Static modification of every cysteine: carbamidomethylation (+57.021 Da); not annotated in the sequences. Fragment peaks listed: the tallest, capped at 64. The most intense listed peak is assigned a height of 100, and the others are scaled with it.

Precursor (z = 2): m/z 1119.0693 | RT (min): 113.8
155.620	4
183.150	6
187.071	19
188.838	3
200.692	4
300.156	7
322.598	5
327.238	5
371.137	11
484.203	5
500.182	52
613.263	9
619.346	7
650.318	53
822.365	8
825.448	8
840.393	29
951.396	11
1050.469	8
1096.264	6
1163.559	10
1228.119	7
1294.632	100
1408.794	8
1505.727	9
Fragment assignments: y5 650.318; y7 +GD 822.365; y8 +E 951.396; y9 +V 1050.469; y10 +L 1163.559; y13 +ENV 1505.727; b3 +KVV 327.238; b5 +YE 619.346
Candidates, best first:
#1 KVVYEIENVLVEGDPNYEK (fairly high, 90%)
Modified residues: none; Theoretical neutral mass: 2236.1263 Da; Mass error: -1.0 ppm; Bonds covered: 8 of 18; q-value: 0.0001; Order taken from the database: K1-V3, Y4-E5, E7-V9, G13-D14, P15-K19

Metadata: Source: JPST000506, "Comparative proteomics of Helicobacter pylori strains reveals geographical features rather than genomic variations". The sample: organism: Helicobacter pylori. The proteins were cleaved with trypsin.